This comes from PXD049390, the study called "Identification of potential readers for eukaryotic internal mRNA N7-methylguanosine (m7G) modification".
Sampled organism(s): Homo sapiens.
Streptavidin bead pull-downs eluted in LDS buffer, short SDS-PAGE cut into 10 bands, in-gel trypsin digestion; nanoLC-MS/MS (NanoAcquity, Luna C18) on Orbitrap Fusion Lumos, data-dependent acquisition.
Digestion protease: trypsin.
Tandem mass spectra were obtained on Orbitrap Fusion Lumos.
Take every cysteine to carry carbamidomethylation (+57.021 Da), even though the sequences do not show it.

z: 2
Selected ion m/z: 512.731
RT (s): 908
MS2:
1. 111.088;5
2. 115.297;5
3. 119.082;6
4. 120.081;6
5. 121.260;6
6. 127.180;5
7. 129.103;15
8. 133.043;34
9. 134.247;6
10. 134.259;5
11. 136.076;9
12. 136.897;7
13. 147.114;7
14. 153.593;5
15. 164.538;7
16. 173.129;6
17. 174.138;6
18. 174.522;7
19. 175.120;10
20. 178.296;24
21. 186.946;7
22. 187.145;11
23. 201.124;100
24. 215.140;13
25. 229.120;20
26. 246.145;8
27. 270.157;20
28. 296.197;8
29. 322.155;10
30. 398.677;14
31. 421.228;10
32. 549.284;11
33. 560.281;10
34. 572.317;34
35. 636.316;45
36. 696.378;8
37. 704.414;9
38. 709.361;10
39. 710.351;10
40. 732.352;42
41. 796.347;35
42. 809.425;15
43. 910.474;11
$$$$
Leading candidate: DLCSQVM[+15.9949]R, very strong, 99%
Chemical formula: C39H69N13O15S2
Calculated mass: 1023.4478 Da
Matched intensity: 57%
Bond coverage: 6 of 7
Protein: ATP-dependent RNA helicase DDX54 (DDX54, Q8TDD1)
Organism: Homo sapiens
Precursor neutral mass: 1023.447 Da
Order taken from the database: D1-L2
Peak assignments:
| m/z | ion |
|---|---|
| 133.043 | immonium C(cam) |
| 175.120 | y1 |
| 201.124 | a2 |
| 229.120 | b2 |
| 322.155 | y2 |
| 398.677 | y6²⁺ |
| 421.228 | y3 |
| 549.284 | y4 |
| 572.317 | y5-CH4SO |
| 636.316 | y5 |
| 732.352 | y6-CH4SO |
| 796.347 | y6 |